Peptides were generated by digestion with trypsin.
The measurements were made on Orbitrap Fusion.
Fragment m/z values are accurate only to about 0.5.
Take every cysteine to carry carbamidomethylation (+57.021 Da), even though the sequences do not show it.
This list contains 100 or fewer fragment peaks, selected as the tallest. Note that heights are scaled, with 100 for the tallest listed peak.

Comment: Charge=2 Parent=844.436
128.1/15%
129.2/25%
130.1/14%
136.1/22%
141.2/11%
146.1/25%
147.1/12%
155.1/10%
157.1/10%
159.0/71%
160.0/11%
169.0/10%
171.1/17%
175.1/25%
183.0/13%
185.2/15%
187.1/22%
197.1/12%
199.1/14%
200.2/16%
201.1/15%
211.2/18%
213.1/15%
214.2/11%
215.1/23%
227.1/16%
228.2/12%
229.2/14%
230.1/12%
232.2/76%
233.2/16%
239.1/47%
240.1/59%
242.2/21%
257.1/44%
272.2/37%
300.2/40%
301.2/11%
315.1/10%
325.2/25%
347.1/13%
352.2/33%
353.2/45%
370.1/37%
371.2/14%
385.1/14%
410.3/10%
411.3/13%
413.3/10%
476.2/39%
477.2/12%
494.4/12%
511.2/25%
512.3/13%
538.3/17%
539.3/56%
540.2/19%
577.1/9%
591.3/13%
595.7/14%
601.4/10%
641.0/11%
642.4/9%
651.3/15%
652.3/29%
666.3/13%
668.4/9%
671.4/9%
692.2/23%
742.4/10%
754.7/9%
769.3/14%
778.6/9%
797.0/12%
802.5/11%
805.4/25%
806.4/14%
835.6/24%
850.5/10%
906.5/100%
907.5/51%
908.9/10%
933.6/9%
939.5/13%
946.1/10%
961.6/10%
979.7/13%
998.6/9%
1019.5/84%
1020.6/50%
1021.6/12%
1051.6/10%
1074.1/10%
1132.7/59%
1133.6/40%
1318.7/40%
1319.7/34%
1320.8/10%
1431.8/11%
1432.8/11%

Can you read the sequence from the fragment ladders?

The precursor m/z of 844.436 at charge 2+ translates to a neutral mass of 1686.857 Da.

y ladder, starting at 19.018 for water plus a proton, read from the C-terminus:
y1 175.1: +156.1 = R
y2 232.2: +57.1 = G
y3 347.1: +114.9 = D
y4 476.2: +129.1 = E
y5 591.3: +115.1 = D
y6 692.2: +100.9 = T
y7 805.4: +113.2 = L/I
y8 906.5: +101.1 = T
y9 1019.5: +113.0 = L/I
y10 1132.7: +113.2 = L/I
y11 1318.7: +186.0 = W
y12 1431.8: +113.1 = L/I
From the last y ion to the whole peptide (MH+): 256.1 = a gap consistent with K/Q + K/Q

b-ion series, N-terminus onward, starting at 1.007 (a proton):
b2 257.1: +256.1 = a gap consistent with K/Q + K/Q
b3 370.1: +113.0 = L/I

That gives {256.1}LWLLTLTDEDGR; these steps do not settle the rest. Leu and Ile weigh the same, so both are written L.

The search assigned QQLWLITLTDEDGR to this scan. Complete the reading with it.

QQ accounts for the 256.1 gap (calc. 256.117).
Calculated mass 1686.858 Da; observed 1686.857 Da.

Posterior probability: 99%
Fragment assignments: 175.1: y1 | 232.2: y2 | 347.1: y3 | 476.2: y4 | 591.3: y5 | 692.2: y6 | 805.4: y7 | 906.5: y8 | 1019.5: y9 | 1132.7: y10 | 1318.7: y11 | 1431.8: y12 | 257.1: b2 | 370.1: b3 | 157.1: y1-H2O | 215.1: y2-NH3 | 239.1: b2-H2O | 240.1: b2-NH3 | 352.2: b3-H2O | 353.2: b3-NH3 | 538.3: b4-H2O | 539.3: b4-NH3 | 651.3: b5-H2O | 652.3: b5-NH3 | 229.2: a2 | 835.6: precursor-H2O 2+ | 159.0: imm. W | 477.2: y4 iso1 | 540.2: b4-NH3 iso1 | 806.4: y7 iso1 | 907.5: y8 iso1 | 1020.6: y9 iso1 | 1133.6: y10 iso1 | 1319.7: y11 iso1 | 1432.8: y12 iso1